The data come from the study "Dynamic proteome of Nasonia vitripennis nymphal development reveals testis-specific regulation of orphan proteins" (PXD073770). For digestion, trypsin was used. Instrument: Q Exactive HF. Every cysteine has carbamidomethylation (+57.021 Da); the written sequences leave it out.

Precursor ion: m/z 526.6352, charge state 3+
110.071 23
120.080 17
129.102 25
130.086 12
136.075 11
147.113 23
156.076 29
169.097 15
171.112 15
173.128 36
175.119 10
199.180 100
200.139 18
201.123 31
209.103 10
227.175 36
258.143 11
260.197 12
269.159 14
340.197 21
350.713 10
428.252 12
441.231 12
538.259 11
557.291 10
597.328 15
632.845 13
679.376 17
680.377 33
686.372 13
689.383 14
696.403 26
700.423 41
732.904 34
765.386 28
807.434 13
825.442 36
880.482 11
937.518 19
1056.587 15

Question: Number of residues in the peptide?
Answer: 14 residues in total.

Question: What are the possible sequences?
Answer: ISIAHENLPTELLK
Assignment confidence: confident, 99%

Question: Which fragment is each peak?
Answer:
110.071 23 [immonium H]
120.080 17 [unassigned]
129.102 25 [y1-H2O+]
130.086 12 [y1-NH3+]
136.075 11 [unassigned]
147.113 23 [y1+]
156.076 29 [unassigned]
169.097 15 [unassigned]
171.112 15 [unassigned]
173.128 36 [a2+]
175.119 10 [unassigned]
199.180 100 [unassigned]
200.139 18 [unassigned]
201.123 31 [b2+]
209.103 10 [unassigned]
227.175 36 [unassigned]
258.143 11 [unassigned]
260.197 12 [y2+]
269.159 14 [unassigned]
340.197 21 [unassigned]
350.713 10 [y6++]
428.252 12 [unassigned]
441.231 12 [int. LPTE]
538.259 11 [unassigned]
557.291 10 [unassigned]
597.328 15 [y10++]
632.845 13 [y11++]
679.376 17 [unassigned]
680.377 33 [y12-H2O++]
686.372 13 [unassigned]
689.383 14 [y12++]
696.403 26 [unassigned]
700.423 41 [y6+]
732.904 34 [y13++]
765.386 28 [b7+]
807.434 13 [unassigned]
825.442 36 [unassigned]
880.482 11 [unassigned]
937.518 19 [unassigned]
1056.587 15 [y9+]

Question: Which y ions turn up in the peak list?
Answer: y1, y2, y6, y9, y10, y11, y12 and y13.